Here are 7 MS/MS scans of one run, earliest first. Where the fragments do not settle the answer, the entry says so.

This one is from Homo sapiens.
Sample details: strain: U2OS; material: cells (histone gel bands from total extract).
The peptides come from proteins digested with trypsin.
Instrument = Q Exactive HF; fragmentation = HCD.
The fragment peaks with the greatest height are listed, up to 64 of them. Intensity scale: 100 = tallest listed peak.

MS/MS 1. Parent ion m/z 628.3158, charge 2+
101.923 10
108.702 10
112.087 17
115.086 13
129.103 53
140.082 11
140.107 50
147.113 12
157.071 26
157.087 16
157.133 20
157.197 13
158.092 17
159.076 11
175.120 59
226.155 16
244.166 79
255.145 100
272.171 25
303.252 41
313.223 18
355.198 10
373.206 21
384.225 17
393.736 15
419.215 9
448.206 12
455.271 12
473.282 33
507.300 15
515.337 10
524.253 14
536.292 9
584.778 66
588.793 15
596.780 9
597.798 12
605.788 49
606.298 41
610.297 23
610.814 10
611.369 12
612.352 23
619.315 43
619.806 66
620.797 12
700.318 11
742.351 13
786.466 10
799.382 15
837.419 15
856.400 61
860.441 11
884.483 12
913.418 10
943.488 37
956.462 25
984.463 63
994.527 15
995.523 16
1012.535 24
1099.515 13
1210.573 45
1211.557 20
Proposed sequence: GTGR(+28.03)GGGGGGGGGAPR
Posterior probability: 0.40
Ions assigned:
mz,ion
112.087,immonium R-NH3
158.092,y1-NH3
159.076,b2
175.120,y1
255.145,y2-NH3
272.171,y2
448.206,b13-H2O^2
610.297,b8-H2O
619.315,precursor-H2O^2
619.806,precursor-NH3^2
742.351,b10
799.382,b11
856.400,b12
913.418,b13
956.462,a14
984.463,b14

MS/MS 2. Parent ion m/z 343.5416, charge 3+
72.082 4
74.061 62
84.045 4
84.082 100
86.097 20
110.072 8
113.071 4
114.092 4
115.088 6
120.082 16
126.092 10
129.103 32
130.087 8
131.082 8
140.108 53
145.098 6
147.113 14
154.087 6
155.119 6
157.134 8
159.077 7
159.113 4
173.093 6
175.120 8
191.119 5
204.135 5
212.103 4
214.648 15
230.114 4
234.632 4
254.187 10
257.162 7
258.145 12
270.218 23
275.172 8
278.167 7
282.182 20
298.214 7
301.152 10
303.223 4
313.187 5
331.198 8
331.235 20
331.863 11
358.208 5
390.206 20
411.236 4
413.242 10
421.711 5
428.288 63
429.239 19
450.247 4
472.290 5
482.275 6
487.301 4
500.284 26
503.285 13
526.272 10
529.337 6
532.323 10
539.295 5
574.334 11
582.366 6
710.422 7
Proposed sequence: KATGAATPK(+56.03)K
Posterior probability: 0.90
Ions assigned:
mz,ion
74.061,y1^2
84.082,immonium K-NH3
129.103,y1-H2O
130.087,y1-NH3
147.113,y1
212.103,int ATG-H2O
214.648,y3^2
230.114,int ATG
301.152,int ATGA
331.235,y2
358.208,b4
411.236,b5-H2O
428.288,y3
472.290,a6
482.275,b6-H2O
500.284,b6
529.337,y4
582.366,y5-H2O
710.422,y7-H2O

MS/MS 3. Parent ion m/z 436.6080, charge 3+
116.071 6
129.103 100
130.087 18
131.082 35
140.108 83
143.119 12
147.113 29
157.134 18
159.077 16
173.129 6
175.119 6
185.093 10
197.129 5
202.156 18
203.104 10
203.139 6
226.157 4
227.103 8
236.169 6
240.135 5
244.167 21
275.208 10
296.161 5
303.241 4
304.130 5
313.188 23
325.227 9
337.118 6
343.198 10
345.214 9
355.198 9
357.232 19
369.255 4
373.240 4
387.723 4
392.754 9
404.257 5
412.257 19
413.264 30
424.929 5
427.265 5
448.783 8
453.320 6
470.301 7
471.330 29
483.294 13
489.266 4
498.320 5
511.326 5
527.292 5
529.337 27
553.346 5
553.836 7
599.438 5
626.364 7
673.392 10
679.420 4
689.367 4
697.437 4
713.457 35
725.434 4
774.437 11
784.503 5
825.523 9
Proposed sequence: K(+56.03)QVAPEKPVKK
Posterior probability: 0.90
Ions assigned:
mz,ion
129.103,y1-H2O
130.087,y1-NH3
147.113,y1
157.134,a1
236.169,y4^2
275.208,y2
296.161,b2-NH3
313.188,b2
325.227,int KPV
355.198,b6^2
404.257,y7-H2O^2
412.257,b3
413.264,y7^2
448.783,y8^2
453.320,y4-H2O
471.330,y4
483.294,b4
498.320,y9^2
553.346,y10-H2O^2
553.836,y10-NH3^2
679.420,int PEKPVK
825.523,y7

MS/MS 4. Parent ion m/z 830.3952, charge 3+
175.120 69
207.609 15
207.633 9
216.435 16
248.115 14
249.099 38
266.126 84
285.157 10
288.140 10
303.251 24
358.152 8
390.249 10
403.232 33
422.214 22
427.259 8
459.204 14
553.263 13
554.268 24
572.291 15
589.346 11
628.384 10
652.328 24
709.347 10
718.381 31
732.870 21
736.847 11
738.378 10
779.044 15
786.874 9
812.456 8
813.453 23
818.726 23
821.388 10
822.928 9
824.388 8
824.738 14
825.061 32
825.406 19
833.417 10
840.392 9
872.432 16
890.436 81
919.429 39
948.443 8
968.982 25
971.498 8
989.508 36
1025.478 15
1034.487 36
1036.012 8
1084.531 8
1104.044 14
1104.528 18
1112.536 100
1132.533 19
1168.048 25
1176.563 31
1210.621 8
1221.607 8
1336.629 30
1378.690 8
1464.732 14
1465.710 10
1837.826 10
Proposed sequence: not identified

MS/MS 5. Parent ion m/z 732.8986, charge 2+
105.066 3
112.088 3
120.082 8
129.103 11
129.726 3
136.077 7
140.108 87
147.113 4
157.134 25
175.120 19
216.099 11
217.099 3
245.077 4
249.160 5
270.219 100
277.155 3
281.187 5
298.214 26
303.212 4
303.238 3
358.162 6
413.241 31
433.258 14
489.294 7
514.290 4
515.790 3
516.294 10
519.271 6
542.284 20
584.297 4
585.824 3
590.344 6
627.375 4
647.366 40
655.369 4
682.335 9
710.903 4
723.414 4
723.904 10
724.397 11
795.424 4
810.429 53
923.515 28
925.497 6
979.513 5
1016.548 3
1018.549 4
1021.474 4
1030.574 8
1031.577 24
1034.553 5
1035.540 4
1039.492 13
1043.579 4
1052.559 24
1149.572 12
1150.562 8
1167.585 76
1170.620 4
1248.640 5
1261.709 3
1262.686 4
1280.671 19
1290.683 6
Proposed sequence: K(+56.03)LDELYGTWRK
Posterior probability: 0.90
Ions assigned:
mz,ion
112.088,immonium R-NH3
129.103,y1-H2O
136.077,immonium Y
147.113,y1
157.134,a1
245.077,int DE
249.160,int LY-CO
270.219,a2
277.155,int LY
281.187,b2-NH3
298.214,b2
303.212,y2
358.162,int LDE
413.241,b3
489.294,y3
514.290,a4
542.284,b4
584.297,y9^2
590.344,y4
627.375,a5
647.366,y5
655.369,b5
810.429,y6
923.515,y7
1034.553,y8-H2O
1035.540,y8-NH3
1052.559,y8
1149.572,y9-H2O
1150.562,y9-NH3
1167.585,y9
1280.671,y10

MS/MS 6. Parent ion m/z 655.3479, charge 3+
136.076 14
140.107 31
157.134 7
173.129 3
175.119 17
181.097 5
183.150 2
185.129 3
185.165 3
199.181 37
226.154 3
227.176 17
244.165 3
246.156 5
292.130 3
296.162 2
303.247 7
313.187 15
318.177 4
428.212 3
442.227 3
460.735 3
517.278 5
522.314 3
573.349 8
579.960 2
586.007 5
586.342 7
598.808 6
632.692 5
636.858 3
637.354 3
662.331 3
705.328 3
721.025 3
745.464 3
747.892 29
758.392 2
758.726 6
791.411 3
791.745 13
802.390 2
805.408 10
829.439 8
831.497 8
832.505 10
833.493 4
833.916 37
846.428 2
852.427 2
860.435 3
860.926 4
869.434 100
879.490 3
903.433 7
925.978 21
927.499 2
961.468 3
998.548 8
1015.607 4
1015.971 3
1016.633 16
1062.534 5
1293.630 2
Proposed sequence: ILAGDK(+56.03)NYITMDELRR
Posterior probability: 0.90
Ions assigned:
mz,ion
136.076,immonium Y
157.134,int LA-CO
175.119,y1
185.129,int LA
199.181,a2
227.176,b2
428.212,int AGDK(+56.03)
460.735,y7^2
517.278,y8^2
573.349,y4
579.960,y14^3
598.808,y9^2
637.354,b6-NH3
747.892,y11^2
802.390,y6-NH3
805.408,y12^2
833.916,y13^2
860.435,y14-H2O^2
860.926,y14-NH3^2
869.434,y14^2
903.433,y7-NH3
925.978,y15^2
1293.630,y10-NH3

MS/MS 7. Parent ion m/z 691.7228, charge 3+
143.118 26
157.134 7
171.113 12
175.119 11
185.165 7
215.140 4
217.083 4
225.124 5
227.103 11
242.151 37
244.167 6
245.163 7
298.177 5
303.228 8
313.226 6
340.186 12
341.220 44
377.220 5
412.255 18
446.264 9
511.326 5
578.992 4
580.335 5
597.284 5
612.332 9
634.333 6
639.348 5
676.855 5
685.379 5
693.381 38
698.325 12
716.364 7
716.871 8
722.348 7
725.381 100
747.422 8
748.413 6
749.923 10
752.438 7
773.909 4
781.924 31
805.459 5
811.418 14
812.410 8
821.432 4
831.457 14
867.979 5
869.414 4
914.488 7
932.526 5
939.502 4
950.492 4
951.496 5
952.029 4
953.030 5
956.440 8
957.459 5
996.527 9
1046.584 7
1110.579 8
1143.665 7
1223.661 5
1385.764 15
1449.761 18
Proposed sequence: AVGK(+56.03)VIPELNGKLTGM(+15.99)AFR
Posterior probability: 0.90
Ions assigned:
mz,ion
143.118,a2
171.113,b2
175.119,y1
215.140,int LT
227.103,int PE
242.151,int GK(+56.03)
340.186,int IPE
341.220,int VGK(+56.03)
412.255,b4
511.326,b5
580.335,y11-CH4SO^2
597.284,y5
612.332,y11^2
634.333,y6-CH4SO
639.348,int PELNGK
676.855,y12^2
693.381,y13-CH4SO^2
698.325,y6
716.871,y13-NH3^2
725.381,y13^2
747.422,y7-CH4SO
749.923,y14-CH4SO^2
781.924,y14^2
811.418,y7
831.457,y15^2
867.979,b17-NH3^2
939.502,y8
952.029,y17^2
996.527,y9
1110.579,y10
1223.661,y11
1385.764,y13-CH4SO
1449.761,y13